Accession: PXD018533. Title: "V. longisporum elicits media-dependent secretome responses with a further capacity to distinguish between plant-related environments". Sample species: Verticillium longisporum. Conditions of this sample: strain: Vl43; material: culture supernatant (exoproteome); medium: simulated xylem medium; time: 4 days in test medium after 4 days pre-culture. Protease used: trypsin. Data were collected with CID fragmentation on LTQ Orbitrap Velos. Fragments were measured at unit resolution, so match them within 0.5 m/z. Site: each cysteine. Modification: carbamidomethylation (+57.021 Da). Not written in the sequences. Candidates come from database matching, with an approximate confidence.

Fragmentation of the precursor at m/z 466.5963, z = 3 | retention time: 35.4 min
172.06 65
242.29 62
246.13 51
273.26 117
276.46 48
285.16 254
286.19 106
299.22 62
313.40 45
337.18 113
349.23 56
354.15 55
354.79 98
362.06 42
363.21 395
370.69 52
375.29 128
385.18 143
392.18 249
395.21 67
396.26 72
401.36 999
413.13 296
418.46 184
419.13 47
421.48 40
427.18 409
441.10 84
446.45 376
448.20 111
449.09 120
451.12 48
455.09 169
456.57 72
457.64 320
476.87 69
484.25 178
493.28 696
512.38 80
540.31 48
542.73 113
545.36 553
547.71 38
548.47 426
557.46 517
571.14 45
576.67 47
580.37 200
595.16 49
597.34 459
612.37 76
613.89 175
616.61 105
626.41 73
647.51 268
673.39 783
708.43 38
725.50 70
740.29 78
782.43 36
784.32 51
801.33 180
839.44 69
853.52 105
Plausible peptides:
- GNIQAIQGAVAEVK - very strong, 99%
PTMs: none
Molecular formula: C60H104N18O20
Monoisotopic mass: 1396.7674 Da
Intensity explained: 76%
Backbone bonds with an ion: 12 of 13
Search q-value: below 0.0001
Order not shown by the fragments: G1-N2
What each peak is:
* 401.36 = y8^2+
* 673.39 = y7
* 493.28 = y10^2+
* 545.36 = y5
* 557.46 = y11^2+
* 597.34 = b6
* 427.18 = b9^2+
* 363.21 = b7^2+
* 446.45 = y4
* 457.64 = y9^2+
* 413.13 = b4
* 285.16 = b3
* 392.18 = b8^2+ or y8-H2O^2+
* 580.37 = b6-NH3
* 418.46 = b9-H2O^2+
* 801.33 = y8
* 484.25 = b5
* 613.89 = y12^2+
* 385.18 = a4
* 375.29 = y3
* 273.26 = y5^2+
* 337.18 = y7^2+
* 853.52 = b9
* 512.38 = b11^2+
* 626.41 = b13^2+
* 396.26 = b4-NH3
* 725.50 = b7
* 476.87 = b10^2+
* 395.21 = b4-H2O
* 172.06 = b2
* 354.15 = b7-H2O^2+
* 246.13 = y2
* 782.43 = b8